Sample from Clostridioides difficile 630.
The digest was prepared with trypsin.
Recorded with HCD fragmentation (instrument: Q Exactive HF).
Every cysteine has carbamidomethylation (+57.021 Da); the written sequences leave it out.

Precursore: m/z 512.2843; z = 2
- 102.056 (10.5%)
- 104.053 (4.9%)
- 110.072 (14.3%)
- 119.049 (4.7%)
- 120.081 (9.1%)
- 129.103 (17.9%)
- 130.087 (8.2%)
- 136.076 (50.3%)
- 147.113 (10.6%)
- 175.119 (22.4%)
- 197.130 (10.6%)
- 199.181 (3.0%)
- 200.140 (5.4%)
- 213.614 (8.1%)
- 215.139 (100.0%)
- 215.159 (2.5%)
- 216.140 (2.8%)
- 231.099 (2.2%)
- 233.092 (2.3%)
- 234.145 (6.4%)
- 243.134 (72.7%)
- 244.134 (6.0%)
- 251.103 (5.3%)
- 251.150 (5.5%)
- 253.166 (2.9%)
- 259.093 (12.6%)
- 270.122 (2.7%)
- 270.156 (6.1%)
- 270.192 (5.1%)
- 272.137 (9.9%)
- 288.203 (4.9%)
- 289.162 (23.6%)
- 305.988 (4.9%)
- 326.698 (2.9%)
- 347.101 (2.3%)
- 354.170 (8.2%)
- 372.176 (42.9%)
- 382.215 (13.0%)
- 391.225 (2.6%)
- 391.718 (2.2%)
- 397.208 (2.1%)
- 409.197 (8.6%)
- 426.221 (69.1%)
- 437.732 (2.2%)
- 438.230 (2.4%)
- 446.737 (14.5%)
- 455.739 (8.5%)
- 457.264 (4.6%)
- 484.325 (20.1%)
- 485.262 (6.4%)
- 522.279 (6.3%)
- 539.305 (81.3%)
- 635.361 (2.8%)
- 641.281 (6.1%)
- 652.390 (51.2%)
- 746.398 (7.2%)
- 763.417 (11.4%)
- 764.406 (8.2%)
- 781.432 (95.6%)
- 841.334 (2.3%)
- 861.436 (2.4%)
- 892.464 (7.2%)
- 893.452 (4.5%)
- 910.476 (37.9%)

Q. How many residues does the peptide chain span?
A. The peptide has 8 residues.

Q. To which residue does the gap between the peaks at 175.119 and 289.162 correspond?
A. The interval measures 114.043 and matches asparagine (N), residue mass 114.043.

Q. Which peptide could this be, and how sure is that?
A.
  LEEILHNR [0.99]

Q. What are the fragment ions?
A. 102.056 is immonium E, 110.072 is immonium H, 175.119 is y1, 215.139 is a2, 231.099 is internal-EE-CO, 243.134 is b2, 251.150 is internal-LH, 259.093 is internal-EE, 270.156 is y4^2+, 272.137 is y2-NH3, 289.162 is y2, 326.698 is y5^2+, 354.170 is b3-H2O, 372.176 is b3, 382.215 is y6-H2O^2+, 409.197 is y3-NH3, 426.221 is y3, 446.737 is y7-H2O^2+, 455.739 is y7^2+, 457.264 is a4, 485.262 is b4, 522.279 is y4-NH3, 539.305 is y4, 635.361 is y5-NH3, 652.390 is y5, 763.417 is y6-H2O, 764.406 is y6-NH3, 781.432 is y6, 892.464 is y7-H2O, 893.452 is y7-NH3, 910.476 is y7

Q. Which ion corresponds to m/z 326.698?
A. The identity of the m/z 326.698 peak is y5^2+: the last 5 residues (ILHNR), charge 2+.

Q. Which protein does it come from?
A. Class III stress response-related ATPase, AAA+ superfamily (clpC, Q18CA9), residues 507 to 514.

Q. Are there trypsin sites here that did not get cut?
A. None.

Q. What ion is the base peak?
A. The ion a2 gives the peak at m/z 215.139; it corresponds to the first 2 residues (LE), charge 1+, minus CO.